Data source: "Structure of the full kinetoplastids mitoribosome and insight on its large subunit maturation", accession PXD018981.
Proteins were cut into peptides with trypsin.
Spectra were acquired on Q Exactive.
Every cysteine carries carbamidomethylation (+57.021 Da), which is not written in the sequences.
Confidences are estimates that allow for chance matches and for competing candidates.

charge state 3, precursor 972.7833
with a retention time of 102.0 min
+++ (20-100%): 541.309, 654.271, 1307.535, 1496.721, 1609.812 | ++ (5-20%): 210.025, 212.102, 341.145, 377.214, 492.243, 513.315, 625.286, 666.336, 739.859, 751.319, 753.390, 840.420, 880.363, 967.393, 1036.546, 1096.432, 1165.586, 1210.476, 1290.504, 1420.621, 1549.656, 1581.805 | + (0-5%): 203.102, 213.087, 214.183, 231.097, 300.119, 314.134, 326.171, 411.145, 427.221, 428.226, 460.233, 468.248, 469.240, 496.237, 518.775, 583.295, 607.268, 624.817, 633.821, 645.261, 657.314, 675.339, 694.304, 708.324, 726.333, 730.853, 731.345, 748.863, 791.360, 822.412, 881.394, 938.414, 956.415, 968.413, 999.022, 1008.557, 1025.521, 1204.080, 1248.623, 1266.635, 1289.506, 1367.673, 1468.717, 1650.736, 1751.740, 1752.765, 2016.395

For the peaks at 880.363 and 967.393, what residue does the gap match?
Measured gap 87.030 versus residue mass 87.032: a match to serine (S).

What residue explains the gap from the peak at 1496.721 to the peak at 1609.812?
The spacing comes out at 113.091. That corresponds to leucine or isoleucine (L/I), residue mass 113.084.

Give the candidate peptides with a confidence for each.
DRGVIPDSPVETTELPNESEGSDDTTR (99%)

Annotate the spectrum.
internal TT 203.102; internal PN 212.102; internal PD 213.087; internal ET 231.097; internal PDS 300.119; internal IPD 326.171; internal PNE 341.145; y3 377.214; internal PVET 427.221; b4 428.226; b9-H2O²⁺ 460.233; b9²⁺ 469.240; y4 492.243; internal PDSPV 496.237; a5 513.315; b10²⁺ 518.775; b5 541.309; b11²⁺ 583.295; y5 607.268; b12-H2O²⁺ 624.817; internal PDSPVE 625.286; b12²⁺ 633.821; y12-H2O²⁺ 645.261; y12²⁺ 654.271; b13-H2O²⁺ 675.339; y6 694.304; b14-H2O²⁺ 739.859; b14²⁺ 748.863; y7 751.319; b7 753.390; b8-H2O 822.412; b8 840.420; y8 880.363; y9 967.393; b10 1036.546; y10 1096.432; b11 1165.586; y11 1210.476; b12-H2O 1248.623; b12 1266.635; y12-H2O 1289.506; y12-NH3 1290.504; y12 1307.535; b13 1367.673; y13 1420.621; a14 1468.717; b14 1496.721; y14 1549.656; a15 1581.805; b15 1609.812; y16 1751.740

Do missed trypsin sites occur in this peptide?
1 in total, after R2.

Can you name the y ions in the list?
y3, y4, y5, y6, y7, y8, y9, y10, y11, y12, y13, y14 and y16.

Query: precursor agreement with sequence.
The calculated m/z is 972.7829, so the error is +0.4 ppm.

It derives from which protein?
Trafficking protein particle complex subunit (C3747_97g160, A0A2V2WI27, Trypanosoma cruzi), residues 227 to 253 (shared; other genes: 3).